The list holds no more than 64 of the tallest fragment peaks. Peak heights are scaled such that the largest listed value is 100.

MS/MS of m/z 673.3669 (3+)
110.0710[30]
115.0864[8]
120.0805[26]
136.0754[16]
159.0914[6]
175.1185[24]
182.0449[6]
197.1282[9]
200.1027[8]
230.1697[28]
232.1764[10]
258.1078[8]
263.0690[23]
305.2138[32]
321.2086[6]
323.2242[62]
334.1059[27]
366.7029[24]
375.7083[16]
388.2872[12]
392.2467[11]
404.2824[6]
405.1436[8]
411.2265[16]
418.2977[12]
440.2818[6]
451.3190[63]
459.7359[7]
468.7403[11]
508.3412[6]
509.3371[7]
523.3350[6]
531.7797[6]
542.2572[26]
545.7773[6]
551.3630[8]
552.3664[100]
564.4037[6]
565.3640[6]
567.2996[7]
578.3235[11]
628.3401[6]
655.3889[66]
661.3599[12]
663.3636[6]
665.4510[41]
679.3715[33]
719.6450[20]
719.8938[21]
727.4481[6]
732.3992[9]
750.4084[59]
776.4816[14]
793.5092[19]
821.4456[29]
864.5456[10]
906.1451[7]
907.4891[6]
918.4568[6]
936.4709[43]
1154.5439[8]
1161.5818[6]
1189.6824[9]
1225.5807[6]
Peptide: [+304.2071]-SWTAADM[+15.9949]AAQITK[+304.2071]
Certainty: 99%
PTMs: a TMTpro tag on the N-terminus, oxidation on M7 and a TMTpro tag on K13
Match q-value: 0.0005
Residues whose order the peaks leave open: M7-A8
Assigned peaks:
110.0710[30] n/a
115.0864[8] n/a
120.0805[26] n/a
136.0754[16] n/a
159.0914[6] W immonium
175.1185[24] n/a
182.0449[6] n/a
197.1282[9] n/a
200.1027[8] int(AQ)
230.1697[28] n/a
232.1764[10] n/a
258.1078[8] int(AAD)
263.0690[23] int(DM[+15.9949])
305.2138[32] whole tag
321.2086[6] n/a
323.2242[62] n/a
334.1059[27] int(ADM[+15.9949])
366.7029[24] n/a
375.7083[16] n/a
388.2872[12] n/a
392.2467[11] b1
404.2824[6] n/a
405.1436[8] int(AADM[+15.9949])
411.2265[16] n/a
418.2977[12] n/a
440.2818[6] n/a
451.3190[63] y1
459.7359[7] n/a
468.7403[11] n/a
508.3412[6] n/a
509.3371[7] n/a
523.3350[6] n/a
531.7797[6] n/a
542.2572[26] n/a
545.7773[6] n/a
551.3630[8] n/a
552.3664[100] y2
564.4037[6] n/a
565.3640[6] n/a
567.2996[7] n/a
578.3235[11] b2
628.3401[6] n/a
655.3889[66] n/a
661.3599[12] b3-H2O
663.3636[6] n/a
665.4510[41] y3
679.3715[33] b3
719.6450[20] n/a
719.8938[21] n/a
727.4481[6] n/a
732.3992[9] b4-H2O
750.4084[59] b4
776.4816[14] y4-NH3
793.5092[19] y4
821.4456[29] b5
864.5456[10] y5
906.1451[7] n/a
907.4891[6] n/a
918.4568[6] b6-H2O
936.4709[43] b6
1154.5439[8] b8
1161.5818[6] b9-CH4SO
1189.6824[9] n/a
1225.5807[6] b9

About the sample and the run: Biological source: Homo sapiens. Protease: trypsin. Fragment spectra were generated by HCD and measured on Orbitrap Exploris 480.